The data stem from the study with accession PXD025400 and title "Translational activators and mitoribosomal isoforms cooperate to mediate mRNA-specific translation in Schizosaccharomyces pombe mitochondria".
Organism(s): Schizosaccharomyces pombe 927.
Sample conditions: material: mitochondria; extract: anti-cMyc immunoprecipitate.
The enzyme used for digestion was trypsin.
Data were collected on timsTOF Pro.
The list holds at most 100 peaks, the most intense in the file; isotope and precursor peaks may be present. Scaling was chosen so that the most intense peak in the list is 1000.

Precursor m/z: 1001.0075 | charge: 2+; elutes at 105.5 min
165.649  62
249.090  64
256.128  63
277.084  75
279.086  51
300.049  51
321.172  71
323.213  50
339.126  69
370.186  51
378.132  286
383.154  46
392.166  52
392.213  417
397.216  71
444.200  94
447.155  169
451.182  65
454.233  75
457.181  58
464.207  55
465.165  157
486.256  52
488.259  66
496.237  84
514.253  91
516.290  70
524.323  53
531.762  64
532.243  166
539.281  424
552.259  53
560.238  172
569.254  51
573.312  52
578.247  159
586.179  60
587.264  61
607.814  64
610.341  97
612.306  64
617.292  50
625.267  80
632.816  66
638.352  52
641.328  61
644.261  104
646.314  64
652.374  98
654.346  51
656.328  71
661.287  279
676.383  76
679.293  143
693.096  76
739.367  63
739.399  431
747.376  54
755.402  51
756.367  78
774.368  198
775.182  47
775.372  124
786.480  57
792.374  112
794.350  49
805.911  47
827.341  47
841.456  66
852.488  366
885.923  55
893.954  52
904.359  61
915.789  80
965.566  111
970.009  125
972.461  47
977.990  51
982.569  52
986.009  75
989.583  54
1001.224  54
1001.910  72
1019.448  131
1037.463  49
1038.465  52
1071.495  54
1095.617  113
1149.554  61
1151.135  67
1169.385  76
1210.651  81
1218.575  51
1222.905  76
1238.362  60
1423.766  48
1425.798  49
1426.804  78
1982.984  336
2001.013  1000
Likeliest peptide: M(ox)ETSLTLDELLSLFASSK [0.99]
Theoretical neutral mass: 2000.0024 Da; Bonds covered: 12 of 17; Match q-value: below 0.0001; Protein match: Translocation protein sec63 (sec63, Q9HGN7); Location: 238-255; Organism: Schizosaccharomyces pombe; Precursor neutral mass: 2000.000 Da; Stretches of unproven order: M1-E2, D8-E9, S12-L13, S16-K18
Peak labels: 249.090: a2+; 277.084: b2+; 321.172: y3+; 378.132: b3+; 392.213: y4+; 447.155: b4-H2O+; 465.165: b4+; 514.253: b5-CH4SO+; 539.281: y5+; 560.238: b5-H2O+; 578.247: b5+; 661.287: b6-H2O+; 679.293: b6+; 739.399: y7+; 774.368: b7-H2O+; 775.372: b7-H2O+ 13C; 792.374: b7+; 852.488: y8+; 965.566: y9+; 1423.766: y13+; 2001.013: prec+